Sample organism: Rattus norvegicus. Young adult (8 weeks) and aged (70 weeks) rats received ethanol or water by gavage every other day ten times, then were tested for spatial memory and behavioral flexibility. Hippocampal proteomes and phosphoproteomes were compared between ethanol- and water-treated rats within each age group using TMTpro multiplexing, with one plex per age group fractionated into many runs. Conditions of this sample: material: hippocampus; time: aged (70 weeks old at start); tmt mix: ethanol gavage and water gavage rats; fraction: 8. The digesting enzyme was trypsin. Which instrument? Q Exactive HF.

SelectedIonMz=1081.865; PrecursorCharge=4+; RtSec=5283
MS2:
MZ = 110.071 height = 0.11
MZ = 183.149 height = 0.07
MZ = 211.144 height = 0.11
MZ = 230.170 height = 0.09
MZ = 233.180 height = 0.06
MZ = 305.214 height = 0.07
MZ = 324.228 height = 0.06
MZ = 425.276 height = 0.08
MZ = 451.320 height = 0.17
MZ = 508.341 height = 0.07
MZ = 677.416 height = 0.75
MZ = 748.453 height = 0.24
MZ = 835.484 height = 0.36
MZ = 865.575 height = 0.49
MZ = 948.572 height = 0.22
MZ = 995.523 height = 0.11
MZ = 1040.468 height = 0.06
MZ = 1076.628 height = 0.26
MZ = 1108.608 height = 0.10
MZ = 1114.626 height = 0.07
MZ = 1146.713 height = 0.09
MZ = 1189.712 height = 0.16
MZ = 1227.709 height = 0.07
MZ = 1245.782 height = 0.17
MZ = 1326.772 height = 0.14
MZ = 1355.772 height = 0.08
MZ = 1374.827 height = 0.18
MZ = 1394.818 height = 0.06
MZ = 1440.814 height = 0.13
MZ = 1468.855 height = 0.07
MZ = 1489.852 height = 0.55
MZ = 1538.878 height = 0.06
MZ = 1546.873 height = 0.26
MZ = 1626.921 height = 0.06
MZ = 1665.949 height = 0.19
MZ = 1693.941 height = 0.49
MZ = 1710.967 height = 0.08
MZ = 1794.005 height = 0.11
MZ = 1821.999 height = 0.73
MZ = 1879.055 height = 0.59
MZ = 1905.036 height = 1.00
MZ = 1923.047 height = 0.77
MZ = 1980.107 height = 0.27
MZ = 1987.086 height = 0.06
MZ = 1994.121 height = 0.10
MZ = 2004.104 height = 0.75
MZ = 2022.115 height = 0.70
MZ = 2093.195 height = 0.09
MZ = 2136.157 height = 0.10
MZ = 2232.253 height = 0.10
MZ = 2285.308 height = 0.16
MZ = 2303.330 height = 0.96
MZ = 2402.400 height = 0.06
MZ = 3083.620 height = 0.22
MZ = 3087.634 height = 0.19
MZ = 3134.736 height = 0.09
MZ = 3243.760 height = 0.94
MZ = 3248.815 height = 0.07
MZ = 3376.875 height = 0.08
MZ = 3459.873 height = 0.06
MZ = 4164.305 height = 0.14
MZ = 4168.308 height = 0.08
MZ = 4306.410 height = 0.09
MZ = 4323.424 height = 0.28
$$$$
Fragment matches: 451.320 y1 +K(+304.21); 677.416 y3 +PE; 748.453 y4 +A; 835.484 y5 +S; 948.572 y6 +L; 1076.628 y7 +Q; 1189.712 y8 +L; 1326.772 y9 +H; 1440.814 y10 +N; 1879.055 y14; 1980.107 y15 +T; 2093.195 y16 +I; 2303.330 y18 +PL; 2402.400 y19 +V; 3459.873 y29; 865.575 b3 +(+304.21)-GAK(+304.21); 1146.713 b6 +PPS; 1245.782 b7 +V; 1374.827 b8 +E; 1489.852 b9 +D; 1546.873 b10 +G; 1693.941 b11 +F; 1821.999 b12 +Q; 1923.047 b13 +T; 2022.115 b14 +V; 2232.253 b16 +PL; 3248.815 b25; 3376.875 b26 +Q; 2285.308 y18-H2O; 1905.036 b13-H2O; 2004.104 b14-H2O; 1665.949 a11; 1794.005 a12; 1994.121 a14; 183.149 internal PL-CO; 211.144 internal PL; 324.228 internal PLI; 425.276 internal PLIT; 110.071 immonium H; 305.214 tag ion
Proposed sequence: (+304.21)-GAK(+304.21)PPSVEDGFQTVPLITPLEVNHLQLSAPEK(+304.21)
Confidence: almost certain, 99%
Mods: a TMTpro tag on the N-terminus, a TMTpro tag on K3 and a TMTpro tag on K32 | Theoretical neutral mass: 4323.4300 Da | Intensity explained: 79% | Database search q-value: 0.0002 | Source protein: Neuronal vesicle trafficking-associated protein 2 (Nsg2, Q3KR51) | Residues: 12-43 | Neutral mass: 4323.431 Da | Order not fixed by the main ion series: G1-K3, P4-S6, P15-L16, P19-V22, P30-E31